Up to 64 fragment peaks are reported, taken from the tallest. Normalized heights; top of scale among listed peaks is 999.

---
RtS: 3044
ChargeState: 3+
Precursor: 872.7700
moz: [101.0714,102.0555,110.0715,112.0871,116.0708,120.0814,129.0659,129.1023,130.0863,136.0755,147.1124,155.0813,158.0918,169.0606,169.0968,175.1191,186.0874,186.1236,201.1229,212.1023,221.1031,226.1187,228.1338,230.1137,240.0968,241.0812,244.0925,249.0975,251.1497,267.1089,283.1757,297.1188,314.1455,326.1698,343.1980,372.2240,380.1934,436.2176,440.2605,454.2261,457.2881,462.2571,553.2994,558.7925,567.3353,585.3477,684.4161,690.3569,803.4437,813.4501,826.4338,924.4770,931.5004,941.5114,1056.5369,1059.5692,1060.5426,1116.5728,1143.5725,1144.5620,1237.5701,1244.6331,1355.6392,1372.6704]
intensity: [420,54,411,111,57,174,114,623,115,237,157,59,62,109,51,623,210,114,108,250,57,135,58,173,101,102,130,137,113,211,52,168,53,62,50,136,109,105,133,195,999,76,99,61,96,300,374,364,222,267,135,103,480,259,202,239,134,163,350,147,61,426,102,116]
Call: [Gln->pyro-Glu]-QLTQVHLQQGQQTSDQEVQPGKR (confidence 0.90)
Modifications: cyclisation to pyroglutamate on the N-terminus
Molecular formula: C109H178N36O39
Calculated monoisotopic mass: 2615.3052 Da
Error: -6.5 ppm
Matched intensity: 72%
Precursor neutral mass: 2615.288 Da
Marked peaks:
457.2881  y4
175.1191  y1
931.5004  b8
1244.6331  b11
101.0714  Q immonium
110.0715  H immonium
684.4161  y6
690.3569  b6
1143.5725  y10
585.3477  y5
813.4501  y7
941.5114  y8
212.1023  internal TQ-H2O
1059.5692  b9
803.4437  b7
186.0874  internal QG
1056.5369  y9
454.2261  b4
230.1137  internal TQ
1116.5728  b10
226.1187  internal QP
440.2605  y4-NH3
244.0925  internal DQ
1372.6704  b12
186.1236  internal GK
251.1497  internal HL
112.0871  R-NH3 immonium
436.2176  b4-H2O
924.4770  y8-NH3
1355.6392  y12-NH3
553.2994  b5
462.2571  y8-H2O++
158.0918  y1-NH3
326.1698  b3
558.7925  b10++
155.0813  internal PG
228.1338  internal QV
102.0555  E immonium
314.1455  internal QQG
283.1757  internal PGK
343.1980  internal LTQ

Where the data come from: The specimen is from Homo sapiens. Recorded for this sample: material: peripheral blood mononuclear cells; treatment: inflammatory stimulation; extract: nuclear proteins; method: Q Exactive LC-MS/MS. Fragmentation used: HCD.